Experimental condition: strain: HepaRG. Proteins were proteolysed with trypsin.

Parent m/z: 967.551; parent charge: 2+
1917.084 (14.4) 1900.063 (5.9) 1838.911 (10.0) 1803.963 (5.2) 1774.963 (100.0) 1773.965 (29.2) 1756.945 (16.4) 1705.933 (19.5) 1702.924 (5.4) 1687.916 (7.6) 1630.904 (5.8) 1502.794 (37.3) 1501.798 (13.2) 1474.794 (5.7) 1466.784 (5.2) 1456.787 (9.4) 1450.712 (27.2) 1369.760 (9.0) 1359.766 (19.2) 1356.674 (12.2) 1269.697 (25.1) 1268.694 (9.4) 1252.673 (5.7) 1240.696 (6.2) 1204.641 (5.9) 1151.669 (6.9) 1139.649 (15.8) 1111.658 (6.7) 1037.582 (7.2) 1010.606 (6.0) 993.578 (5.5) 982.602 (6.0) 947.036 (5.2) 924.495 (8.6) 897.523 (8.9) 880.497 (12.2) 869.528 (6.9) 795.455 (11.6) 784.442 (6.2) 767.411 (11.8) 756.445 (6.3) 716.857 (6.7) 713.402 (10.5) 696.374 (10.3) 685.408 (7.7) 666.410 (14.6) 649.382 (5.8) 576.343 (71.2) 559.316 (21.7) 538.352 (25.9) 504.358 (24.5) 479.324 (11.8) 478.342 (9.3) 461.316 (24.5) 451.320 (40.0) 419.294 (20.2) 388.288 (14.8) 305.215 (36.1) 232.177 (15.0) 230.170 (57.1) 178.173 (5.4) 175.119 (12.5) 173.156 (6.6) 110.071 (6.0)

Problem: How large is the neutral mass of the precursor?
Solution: 1933.087 Da, obtained as 2 × (m/z − 1.00728).

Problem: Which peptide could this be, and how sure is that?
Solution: [+304.2071]-RDHALLEEQSK[+304.2071]
Posterior probability: 99%

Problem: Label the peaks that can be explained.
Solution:
- immonium H, 110.07
- tag ion, 305.22
- y1, 451.32
- b1, 461.32
- y2, 538.35
- b2-NH3, 559.32
- b2, 576.34
- y3-NH3, 649.38
- y3, 666.41
- a3, 685.41
- b3-NH3, 696.37
- b3, 713.40
- a4, 756.45
- b4-NH3, 767.41
- b4, 784.44
- y4, 795.46
- a5, 869.53
- b5-NH3, 880.50
- b5, 897.52
- y5, 924.50
- b6-NH3, 993.58
- b6, 1010.61
- y6, 1037.58
- a7, 1111.66
- b7, 1139.65
- a8, 1240.70
- b8, 1268.69